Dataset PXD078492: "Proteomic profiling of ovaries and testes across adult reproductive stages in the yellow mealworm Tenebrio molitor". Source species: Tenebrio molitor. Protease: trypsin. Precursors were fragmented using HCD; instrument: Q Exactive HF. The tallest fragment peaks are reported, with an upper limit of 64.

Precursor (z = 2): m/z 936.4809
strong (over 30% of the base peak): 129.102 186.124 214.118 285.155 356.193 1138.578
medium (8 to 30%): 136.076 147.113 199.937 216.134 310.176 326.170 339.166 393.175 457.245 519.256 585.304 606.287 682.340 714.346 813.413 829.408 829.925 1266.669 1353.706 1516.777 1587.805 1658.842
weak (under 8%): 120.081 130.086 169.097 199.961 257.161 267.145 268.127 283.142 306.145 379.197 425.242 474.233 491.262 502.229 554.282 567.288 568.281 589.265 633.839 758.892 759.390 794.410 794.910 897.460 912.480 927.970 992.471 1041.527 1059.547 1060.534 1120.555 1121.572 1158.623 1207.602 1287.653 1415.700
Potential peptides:
1. NVAAYSKPEVVEQFYK, 99%
Molecular formula: C87H130N20O26 | Monoisotopic mass: 1870.9465 Da | Mass error: +0.4 ppm | Share of listed intensity explained: 92% | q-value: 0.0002 | Neutral mass: 1870.947 Da
What each peak is: 120.081: immonium F | 129.102: y1-H2O | 130.086: y1-NH3 | 136.076: immonium Y | 147.113: y1 | 186.124: a2 | 214.118: b2 | 216.134: int(SK) | 257.161: a3 | 267.145: b3-H2O | 268.127: b3-NH3 | 285.155: b3 | 306.145: int(AAY) | 310.176: y2 | 326.170: int(PEV) | 339.166: b4-NH3 | 356.193: b4 | 379.197: int(YSK) | 393.175: int(AAYS) | 425.242: int(PEVV) | 457.245: y3 | 491.262: a5 | 502.229: b5-NH3 | 519.256: b5 | 554.282: int(PEVVE) | 567.288: y4-H2O | 568.281: y4-NH3 | 585.304: y4 | 589.265: b6-NH3 | 606.287: b6 | 633.839: y10 2+ | 682.340: int(PEVVEQ) | 714.346: y5 | 758.892: y12 2+ | 759.390: y12 2+ iso1 | 794.410: y13 2+ | 794.910: y13 2+ iso1 | 813.413: y6 | 829.925: y14 2+ | 912.480: y7 | 927.970: precursor-NH3 2+ | 1041.527: y8 | 1059.547: b10 | 1138.578: y9 | 1158.623: b11 | 1266.669: y10 | 1287.653: b12 | 1353.706: y11 | 1516.777: y12 | 1587.805: y13 | 1658.842: y14